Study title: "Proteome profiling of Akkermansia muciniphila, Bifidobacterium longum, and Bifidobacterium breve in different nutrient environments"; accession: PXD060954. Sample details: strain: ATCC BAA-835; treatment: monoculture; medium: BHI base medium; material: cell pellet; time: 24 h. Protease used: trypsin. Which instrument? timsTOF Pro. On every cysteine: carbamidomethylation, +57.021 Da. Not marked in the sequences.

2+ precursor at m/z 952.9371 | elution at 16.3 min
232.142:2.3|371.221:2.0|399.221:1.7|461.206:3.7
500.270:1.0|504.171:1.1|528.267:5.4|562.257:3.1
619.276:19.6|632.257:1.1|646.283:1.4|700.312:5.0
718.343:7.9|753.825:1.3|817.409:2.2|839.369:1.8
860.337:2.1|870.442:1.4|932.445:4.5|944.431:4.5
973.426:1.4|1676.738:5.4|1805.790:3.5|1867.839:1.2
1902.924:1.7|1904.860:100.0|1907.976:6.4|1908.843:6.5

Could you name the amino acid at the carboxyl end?
R = arginine.

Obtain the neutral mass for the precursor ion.
The expression (m/z − 1.00728) × 2 evaluates to 1903.860 Da.

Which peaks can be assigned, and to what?
1904.86 → p
619.28 → y7
718.34 → y8
528.27 → b5
1676.74 → y17
700.31 → b7
932.45 → y10
944.43 → p-NH3(2+)
461.21 → y5
1805.79 → y18
562.26 → y6
232.14 → y2
817.41 → y9
860.34 → b8
399.22 → b4
973.43 → b9
753.83 → y15(2+)
504.17 → internal DCID
500.27 → a5

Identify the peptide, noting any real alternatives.
#1 VEGLEGDCIDVVGTGGDGR 0.99

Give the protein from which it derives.
Anthranilate phosphoribosyltransferase (trpD, B2ULG6), residues 267 to 285.

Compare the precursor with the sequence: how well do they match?
We calculate m/z 952.9364, so the error is +0.8 ppm.